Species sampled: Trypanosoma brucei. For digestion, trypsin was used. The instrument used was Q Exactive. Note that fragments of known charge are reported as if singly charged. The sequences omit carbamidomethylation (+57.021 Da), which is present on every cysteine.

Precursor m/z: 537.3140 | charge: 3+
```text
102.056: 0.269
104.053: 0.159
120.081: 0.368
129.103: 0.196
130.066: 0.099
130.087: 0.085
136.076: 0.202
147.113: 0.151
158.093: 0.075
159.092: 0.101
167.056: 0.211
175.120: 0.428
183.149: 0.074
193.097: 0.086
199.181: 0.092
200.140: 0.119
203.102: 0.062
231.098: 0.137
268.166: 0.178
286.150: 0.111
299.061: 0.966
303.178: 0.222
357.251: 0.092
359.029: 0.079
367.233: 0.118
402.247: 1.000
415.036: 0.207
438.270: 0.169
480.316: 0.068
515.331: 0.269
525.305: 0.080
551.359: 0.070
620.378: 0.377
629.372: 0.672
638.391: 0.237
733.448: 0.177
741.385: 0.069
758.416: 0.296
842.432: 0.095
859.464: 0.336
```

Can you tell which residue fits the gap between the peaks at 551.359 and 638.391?
Difference 87.032, in line with serine (S) (residue mass 87.032).

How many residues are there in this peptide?
Length: 15 residues.

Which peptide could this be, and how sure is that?
1. IPGIVASITENIVQR (99%)

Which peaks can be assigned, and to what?
y1 at 175.120, y2 at 303.178, y3 at 402.247, y4 at 515.331, y5 at 629.372, y6 at 758.416, y7 at 859.464, b3 at 268.166, b5 at 480.316, b6 at 551.359, b7 at 638.391, y1-NH3 at 158.093, y2-NH3 at 286.150, y6-NH3 at 741.385, y7-NH3 at 842.432, b7-H2O at 620.378, a2 at 183.149, internal-TE-CO at 203.102, internal-TE at 231.098, internal-PGIV at 367.233, internal-PGIVA at 438.270, internal-PGIVAS at 525.305, immonium E at 102.056

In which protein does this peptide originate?
Dynein light chain, putative (Tb10.406.0615, Q389U5), residues 34 to 48.